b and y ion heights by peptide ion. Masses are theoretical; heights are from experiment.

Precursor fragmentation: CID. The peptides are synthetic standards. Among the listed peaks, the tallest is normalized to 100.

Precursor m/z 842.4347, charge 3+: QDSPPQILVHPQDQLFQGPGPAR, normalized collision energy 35
1) 244.093 [2] b2
2) 331.125 [4] b3
3) 497.283 [11] y5
4) 525.230 [4] b5
5) 554.305 [21] y6
6) 606.822 [6] b11^2
7) 653.289 [4] b6
8) 657.333 [4] y12^2
9) 670.852 [2] b12^2
10) 682.363 [11] y7
11) 705.860 [57] y13^2
12) 728.365 [4] b13^2
13) 766.373 [9] b7
14) 774.389 [85] y14^2
15) 792.394 [2] b14^2
16) 823.924 [49] y15^2
17) 829.432 [15] y8
18) 879.457 [4] b8
19) 880.466 [100] y16^2
20) 922.471 [4] b16^2
21) 937.008 [40] y17^2
22) 942.516 [8] y9
23) 978.525 [9] b9
24) 986.500 [4] b17^2
25) 1001.037 [11] y18^2
26) 1049.563 [68] y19^2
27) 1070.574 [13] y10
28) 1098.090 [66] y20^2
29) 1115.584 [4] b10
30) 1140.574 [6] b21^2
31) 1141.606 [81] y21^2
32) 1176.093 [2] b22^2
33) 1185.601 [4] y11
34) 1199.119 [11] y22^2
35) 1313.660 [2] y12
36) 1410.712 [13] y13

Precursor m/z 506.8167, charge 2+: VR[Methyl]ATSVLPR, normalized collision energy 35
1) 175.119 [11] y1
2) 270.192 [6] b2
3) 272.172 [16] y2
4) 341.230 [2] b3
5) 385.256 [8] y3
6) 419.761 [2] b8^2
7) 442.277 [5] b4
8) 457.283 [3] y8^2
9) 484.324 [37] y4
10) 529.309 [2] b5
11) 571.356 [10] y5
12) 628.378 [23] b6
13) 672.404 [23] y6
14) 741.462 [100] b7
15) 743.441 [76] y7
16) 838.515 [11] b8

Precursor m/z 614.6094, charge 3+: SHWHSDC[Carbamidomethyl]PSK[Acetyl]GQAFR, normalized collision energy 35
1) 225.098 [10] b2
2) 274.622 [1] b4^2
3) 318.138 [2] b5^2
4) 322.187 [7] y2
5) 374.709 [5] y6^2
6) 375.651 [9] b6^2
7) 393.224 [14] y3
8) 411.178 [5] b3
9) 418.225 [2] y7^2
10) 455.667 [28] b7^2
11) 466.751 [70] y8^2
12) 504.193 [9] b8^2
13) 521.283 [12] y4
14) 546.766 [23] y9^2
15) 548.236 [25] b4
16) 578.305 [100] y5
17) 604.280 [3] y10^2
18) 632.762 [32] b10^2
19) 635.268 [3] b5
20) 647.796 [4] y11^2
21) 661.273 [10] b11^2
22) 716.325 [10] y12^2
23) 725.302 [15] b12^2
24) 748.410 [25] y6
25) 750.295 [19] b6
26) 760.820 [13] b13^2
27) 809.365 [41] y13^2
28) 834.355 [11] b14^2
29) 835.442 [16] y7
30) 910.326 [33] b7
31) 932.495 [26] y8
32) 1092.526 [4] y9
33) 1094.411 [4] b9
34) 1294.584 [2] y11

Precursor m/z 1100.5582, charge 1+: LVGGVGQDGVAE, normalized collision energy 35
1) 426.271 [2] b5
2) 483.293 [6] b6
3) 490.214 [8] y5
4) 611.351 [19] b7
5) 618.273 [6] y6
6) 675.294 [34] y7
7) 726.378 [36] b8
8) 774.363 [6] y8
9) 783.400 [9] b9
10) 831.384 [18] y9
11) 882.468 [83] b10
12) 888.406 [100] y10
13) 953.505 [89] b11
14) 987.474 [6] y11

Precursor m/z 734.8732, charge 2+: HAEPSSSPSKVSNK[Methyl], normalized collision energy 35
1) 209.103 [5] b2
2) 275.171 [1] y2
3) 338.146 [19] b3
4) 362.203 [3] y3
5) 461.272 [2] y4
6) 522.231 [1] b5
7) 566.304 [12] y11^2
8) 609.263 [1] b6
9) 630.825 [17] y12^2
10) 654.813 [5] b13^2
11) 666.344 [12] y13^2
12) 676.399 [2] y6
13) 696.295 [3] b7
14) 773.452 [8] y7
15) 860.484 [3] y8
16) 947.516 [3] y9
17) 1008.474 [2] b10
18) 1034.548 [5] y10
19) 1107.543 [2] b11
20) 1131.600 [100] y11
21) 1194.575 [1] b12
22) 1260.643 [24] y12
23) 1308.618 [2] b13
24) 1331.680 [2] y13

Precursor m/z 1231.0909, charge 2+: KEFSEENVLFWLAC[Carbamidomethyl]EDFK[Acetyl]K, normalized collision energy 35
1) 405.213 [2] b3
2) 464.287 [13] y3
3) 492.245 [2] b4
4) 579.314 [14] y4
5) 621.288 [8] b5
6) 708.356 [8] y5
7) 750.330 [7] b6
8) 761.882 [1] b12^2
9) 799.408 [3] y12^2
10) 856.429 [1] y13^2
11) 864.373 [9] b7
12) 868.387 [37] y6
13) 920.951 [1] y14^2
14) 939.424 [75] y7
15) 941.938 [2] b15^2
16) 963.442 [37] b8
17) 1052.508 [70] y8
18) 1076.526 [52] b9
19) 1102.522 [4] y17^2
20) 1158.038 [12] b18^2
21) 1167.043 [6] y18^2
22) 1223.594 [2] b10
23) 1238.587 [43] y9
24) 1385.656 [100] y10
25) 1409.674 [48] b11
26) 1498.740 [93] y11
27) 1522.758 [48] b12
28) 1593.795 [28] b13
29) 1597.808 [17] y12
30) 1711.851 [20] y13
31) 1753.825 [7] b14
32) 1840.894 [16] y14
33) 1882.868 [8] b15
34) 1969.936 [4] y15
35) 1997.895 [16] b16

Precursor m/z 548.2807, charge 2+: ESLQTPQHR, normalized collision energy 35
1) 175.119 [7] y1
2) 217.082 [2] b2
3) 312.178 [26] y2
4) 319.672 [1] y5^2
5) 330.166 [4] b3
6) 383.701 [7] y6^2
7) 440.236 [41] y3
8) 458.225 [7] b4
9) 483.759 [19] y8^2
10) 537.289 [100] y4
11) 559.272 [4] b5
12) 638.337 [82] y5
13) 656.325 [1] b6
14) 766.395 [29] y6
15) 784.384 [1] b7
16) 879.480 [3] y7
17) 921.442 [9] b8

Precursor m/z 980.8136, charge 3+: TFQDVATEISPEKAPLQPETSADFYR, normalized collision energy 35
1) 338.182 [1] y2
2) 485.251 [4] y3
3) 492.209 [2] b4
4) 543.249 [20] y9^2
5) 591.277 [4] b5
6) 600.278 [3] y4
7) 607.278 [3] y10^2
8) 662.314 [3] b6
9) 671.315 [4] y5
10) 712.346 [38] y12^2
11) 747.865 [5] y13^2
12) 758.347 [7] y6
13) 759.378 [8] b14^2
14) 763.362 [2] b7
15) 807.904 [2] b15^2
16) 811.912 [5] y14^2
17) 859.394 [10] y7
18) 864.446 [10] b16^2
19) 876.434 [4] y15^2
20) 892.405 [11] b8
21) 924.960 [55] y16^2
22) 928.475 [81] b17^2
23) 968.476 [44] y17^2
24) 988.437 [4] y8
25) 1005.489 [10] b9
26) 1025.018 [29] y18^2
27) 1041.523 [3] b19^2
28) 1085.490 [100] y9
29) 1089.539 [10] y19^2
30) 1092.521 [17] b10
31) 1135.563 [2] b21^2
32) 1140.063 [17] y20^2
33) 1171.082 [3] b22^2
34) 1213.548 [9] y10
35) 1228.595 [2] b23^2
36) 1282.629 [4] y23^2
37) 1302.129 [3] b24^2
38) 1318.616 [2] b12
39) 1326.632 [3] y11
40) 1346.659 [6] y24^2
41) 1423.685 [7] y12
42) 1446.711 [3] b13
43) 1494.722 [2] y13
44) 1517.748 [24] b14
45) 1727.885 [3] b16
46) 1855.944 [5] b17

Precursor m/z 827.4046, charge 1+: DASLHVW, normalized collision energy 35
1) 441.224 [12] y3
2) 524.246 [41] b5
3) 554.309 [2] y4
4) 623.315 [100] b6
5) 641.341 [7] y5
6) 712.378 [10] y6

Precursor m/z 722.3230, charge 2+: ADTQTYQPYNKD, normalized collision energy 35
1) 262.140 [3] y2
2) 376.183 [5] y3
3) 416.178 [2] b4
4) 517.225 [5] b5
5) 539.246 [1] y4
6) 578.767 [3] y9^2
7) 629.291 [11] y10^2
8) 636.299 [100] y5
9) 655.804 [2] b11^2
10) 680.289 [15] b6
11) 764.357 [10] y6
12) 808.347 [41] b7
13) 927.421 [11] y7
14) 1028.468 [11] y8
15) 1068.463 [6] b9
16) 1156.527 [1] y9
17) 1182.506 [7] b10